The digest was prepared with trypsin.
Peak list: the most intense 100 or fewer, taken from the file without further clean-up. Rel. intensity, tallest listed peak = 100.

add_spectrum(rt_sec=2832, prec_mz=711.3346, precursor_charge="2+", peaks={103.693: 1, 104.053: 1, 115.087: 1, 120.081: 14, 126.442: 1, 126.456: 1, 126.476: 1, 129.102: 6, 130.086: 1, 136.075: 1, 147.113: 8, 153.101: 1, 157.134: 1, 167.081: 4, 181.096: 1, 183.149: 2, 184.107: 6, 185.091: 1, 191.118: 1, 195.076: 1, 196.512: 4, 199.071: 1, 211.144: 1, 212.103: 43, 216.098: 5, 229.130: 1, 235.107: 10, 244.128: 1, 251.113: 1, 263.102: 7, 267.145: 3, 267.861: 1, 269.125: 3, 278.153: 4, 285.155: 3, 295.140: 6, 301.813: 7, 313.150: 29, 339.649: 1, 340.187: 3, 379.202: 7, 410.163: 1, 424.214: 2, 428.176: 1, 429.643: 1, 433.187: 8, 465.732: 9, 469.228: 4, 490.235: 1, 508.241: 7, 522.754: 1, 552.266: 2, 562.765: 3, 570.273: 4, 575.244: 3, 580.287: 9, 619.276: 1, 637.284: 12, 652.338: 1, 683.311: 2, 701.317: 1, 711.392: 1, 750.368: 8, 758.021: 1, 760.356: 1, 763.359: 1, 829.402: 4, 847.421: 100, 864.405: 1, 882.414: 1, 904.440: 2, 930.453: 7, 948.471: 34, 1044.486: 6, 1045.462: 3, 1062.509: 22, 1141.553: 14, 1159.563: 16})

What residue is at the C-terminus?
K, that is, lysine.

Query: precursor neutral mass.
Neutral mass = 2 × (m/z − 1.00728) = 1420.655 Da.

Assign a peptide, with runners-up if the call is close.
FDPNTPIEETMK
Estimated probability: 0.99

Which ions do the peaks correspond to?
{"147.113": "y1", "278.153": "y2", "379.202": "y3", "508.241": "y4", "637.284": "y5", "750.368": "y6", "847.421": "y7", "424.214": "y7^2", "948.471": "y8", "1062.509": "y9", "1159.563": "y10", "580.287": "y10^2", "263.102": "b2", "575.244": "b5", "129.102": "y1-H2O", "130.086": "y1-NH3", "490.235": "y4-H2O", "619.276": "y5-H2O", "930.453": "y8-H2O", "465.732": "y8-H2O^2", "522.754": "y9-H2O^2", "1141.553": "y10-H2O", "235.107": "a2", "183.149": "internal PI-CO", "184.107": "internal PN-CO", "211.144": "internal PI", "212.103": "internal PN", "216.098": "internal NT", "295.140": "internal PNT-H2O", "313.150": "internal PNT", "340.187": "internal PIE", "428.176": "internal DPNT", "469.228": "internal PIEE", "570.273": "internal PIEET", "701.317": "internal PIEETM", "104.053": "immonium M", "120.081": "immonium F"}

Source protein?
NADP-dependent oxidoreductase domain-containing protein (SMACR_07934, A0A8S8ZDH5), residues 164 to 175.

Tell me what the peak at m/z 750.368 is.
The peak at m/z 750.368 comes from y6, that is, the last 6 residues (IEETMK), charge 1+.